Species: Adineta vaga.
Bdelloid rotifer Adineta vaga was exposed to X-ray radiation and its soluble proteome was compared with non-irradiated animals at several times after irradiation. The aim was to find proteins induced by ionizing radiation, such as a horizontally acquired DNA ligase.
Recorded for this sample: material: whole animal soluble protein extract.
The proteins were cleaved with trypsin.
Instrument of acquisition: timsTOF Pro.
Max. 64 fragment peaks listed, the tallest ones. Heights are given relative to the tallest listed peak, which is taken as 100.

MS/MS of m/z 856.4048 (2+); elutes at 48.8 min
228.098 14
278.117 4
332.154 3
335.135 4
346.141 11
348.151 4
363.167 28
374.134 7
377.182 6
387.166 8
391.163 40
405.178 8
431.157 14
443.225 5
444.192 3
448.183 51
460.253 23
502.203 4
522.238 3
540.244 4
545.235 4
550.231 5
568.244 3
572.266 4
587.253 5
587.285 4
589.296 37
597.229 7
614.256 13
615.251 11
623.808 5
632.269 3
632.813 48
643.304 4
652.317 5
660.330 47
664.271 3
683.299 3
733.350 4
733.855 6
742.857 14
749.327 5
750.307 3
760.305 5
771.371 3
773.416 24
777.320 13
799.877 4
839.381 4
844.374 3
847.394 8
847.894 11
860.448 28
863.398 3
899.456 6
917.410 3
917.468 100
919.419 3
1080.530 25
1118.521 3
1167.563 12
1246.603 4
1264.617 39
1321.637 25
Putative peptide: [+42.0106]-ANYGPSYGSLAENQAK
Assignment confidence: 99%
Other candidates: nothing close
Modified residues: acetylation on the N-terminus
Precursor mass error: +5.9 ppm
Cleavages seen: 12 of 15
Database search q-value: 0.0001
Peak assignments:
460.253 y4
589.296 y5
660.330 y6
773.416 y7
860.448 y8
917.468 y9
1080.530 y10
1167.563 y11
1264.617 y12
632.813 y12^2
1321.637 y13
742.857 y14^2
799.877 y15^2
228.098 b2
391.163 b3
448.183 b4
545.235 b5
632.269 b6
443.225 y4-NH3
572.266 y5-NH3
643.304 y6-NH3
899.456 y9-H2O
1246.603 y12-H2O
623.808 y12-H2O^2
652.317 y13-H2O^2
733.855 y14-H2O^2
374.134 b3-NH3
431.157 b4-NH3
614.256 b6-H2O
777.320 b7-H2O
363.167 a3
847.394 precursor-H2O^2
847.894 precursor-NH3^2
335.135 internal-NYG
405.178 internal-YGPS